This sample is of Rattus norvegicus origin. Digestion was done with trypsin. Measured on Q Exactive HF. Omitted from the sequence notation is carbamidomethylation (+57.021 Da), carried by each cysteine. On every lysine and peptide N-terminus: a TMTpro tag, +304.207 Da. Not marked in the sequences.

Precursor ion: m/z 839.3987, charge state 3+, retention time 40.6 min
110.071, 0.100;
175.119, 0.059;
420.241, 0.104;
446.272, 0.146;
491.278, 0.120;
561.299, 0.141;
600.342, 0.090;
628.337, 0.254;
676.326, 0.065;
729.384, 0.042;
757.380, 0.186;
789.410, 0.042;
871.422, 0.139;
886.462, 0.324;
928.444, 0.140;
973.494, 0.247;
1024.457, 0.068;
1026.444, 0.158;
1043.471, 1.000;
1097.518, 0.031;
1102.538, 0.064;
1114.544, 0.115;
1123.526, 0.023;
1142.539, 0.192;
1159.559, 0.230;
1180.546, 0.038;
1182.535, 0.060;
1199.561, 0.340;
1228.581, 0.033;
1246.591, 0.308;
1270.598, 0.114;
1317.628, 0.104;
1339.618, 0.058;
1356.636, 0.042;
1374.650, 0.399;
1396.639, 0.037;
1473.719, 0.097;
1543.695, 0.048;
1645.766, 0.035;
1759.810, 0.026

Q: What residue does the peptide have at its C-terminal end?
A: Arginine (R)

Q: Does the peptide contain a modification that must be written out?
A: No, nothing to report.

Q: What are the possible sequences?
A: DAHENGDVGASGESPLDDTAVR 99%

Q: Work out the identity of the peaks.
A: imm(H) (110.071); y1 (175.119); b1 (420.241); y4 (446.272); b2 (491.278); y5 (561.299); a3 (600.342); b3 (628.337); y6 (676.326); a4 (729.384); b4 (757.380); y7 (789.410); b5 (871.422); y8 (886.462); b6 (928.444); y9 (973.494); b7-NH3 (1026.444); b7 (1043.471); y10 (1102.538); a8 (1114.544); b8 (1142.539); y11 (1159.559); b9-NH3 (1182.535); b9 (1199.561); y12-H2O (1228.581); y12 (1246.591); b10 (1270.598); y13 (1317.628); b11-H2O (1339.618); y14-H2O (1356.636); y14 (1374.650); b12-H2O (1396.639); y15 (1473.719); b13 (1543.695); y17 (1645.766); y18 (1759.810)

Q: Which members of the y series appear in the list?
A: y1, y4, y5, y6, y7, y8, y9, y10, y11, y12, y13, y14, y15, y17 and y18.

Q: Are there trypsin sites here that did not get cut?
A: Zero missed sites.

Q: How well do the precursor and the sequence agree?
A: Against the calculated m/z of 839.3989, the error is -0.2 ppm.